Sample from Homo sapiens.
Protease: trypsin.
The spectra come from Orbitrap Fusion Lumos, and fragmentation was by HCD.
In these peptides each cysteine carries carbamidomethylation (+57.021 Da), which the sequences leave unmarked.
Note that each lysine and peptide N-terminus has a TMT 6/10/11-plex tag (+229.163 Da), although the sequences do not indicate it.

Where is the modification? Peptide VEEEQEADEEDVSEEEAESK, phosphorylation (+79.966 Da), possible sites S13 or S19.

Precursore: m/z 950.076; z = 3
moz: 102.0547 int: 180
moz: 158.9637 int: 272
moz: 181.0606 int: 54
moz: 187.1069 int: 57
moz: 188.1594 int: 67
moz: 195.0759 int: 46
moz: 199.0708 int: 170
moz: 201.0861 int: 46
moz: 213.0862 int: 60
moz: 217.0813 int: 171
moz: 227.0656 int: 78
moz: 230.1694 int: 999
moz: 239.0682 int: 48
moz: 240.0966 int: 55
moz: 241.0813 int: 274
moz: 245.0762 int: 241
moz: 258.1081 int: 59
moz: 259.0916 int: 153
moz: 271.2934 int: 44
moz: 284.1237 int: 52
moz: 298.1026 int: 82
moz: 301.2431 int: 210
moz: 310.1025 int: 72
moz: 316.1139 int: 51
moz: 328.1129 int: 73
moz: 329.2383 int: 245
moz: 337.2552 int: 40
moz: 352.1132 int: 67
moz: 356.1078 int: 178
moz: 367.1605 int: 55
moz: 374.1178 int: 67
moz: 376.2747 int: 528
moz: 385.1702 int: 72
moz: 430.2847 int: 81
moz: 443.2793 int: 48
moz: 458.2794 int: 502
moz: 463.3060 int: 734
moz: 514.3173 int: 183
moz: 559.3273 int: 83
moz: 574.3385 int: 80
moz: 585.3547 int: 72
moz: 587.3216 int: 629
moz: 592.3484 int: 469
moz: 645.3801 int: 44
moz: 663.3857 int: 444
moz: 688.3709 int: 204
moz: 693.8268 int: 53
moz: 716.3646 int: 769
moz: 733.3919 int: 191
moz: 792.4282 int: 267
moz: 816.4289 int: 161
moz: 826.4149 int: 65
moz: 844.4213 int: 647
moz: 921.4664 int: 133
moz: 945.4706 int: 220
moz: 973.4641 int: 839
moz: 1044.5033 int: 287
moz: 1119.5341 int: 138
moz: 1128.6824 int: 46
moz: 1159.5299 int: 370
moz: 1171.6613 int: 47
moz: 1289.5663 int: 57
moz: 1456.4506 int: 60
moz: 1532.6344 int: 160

The site turns out to be S13: VEEEQEADEEDVS[Phospho]EEEAESK. Supporting ion data: y2 at 463.3060, y3 at 592.3484 and y4 at 663.3857. Fit: S13, not S19.

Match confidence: confident
Fragment assignments: 102.0547 E immonium, 199.0708 internal-ES-H2O, 201.0861 internal-EA, 217.0813 internal-ES, 227.0656 internal-DE-H2O, 230.1694 whole tag, 240.0966 internal-EQ-H2O, 241.0813 internal-EE-H2O, 245.0762 internal-DE, 258.1081 internal-EQ, 259.0916 internal-EE, 298.1026 internal-EAD-H2O, 301.2431 a1, 316.1139 internal-EAD, 329.2383 b1, 356.1078 internal-DEE-H2O, 374.1178 internal-DEE, 376.2747 y1, 430.2847 a2, 458.2794 b2, 463.3060 y2, 559.3273 a3, 574.3385 y3-H2O, 587.3216 b3, 592.3484 y3, 645.3801 y4-H2O, 663.3857 y4, 688.3709 a4, 716.3646 b4, 792.4282 y5, 816.4289 a5, 826.4149 b5-H2O, 844.4213 b5, 921.4664 y6, 945.4706 a6, 973.4641 b6, 1044.5033 b7, 1119.5341 y8-H3PO4, 1159.5299 b8, 1532.6344 b11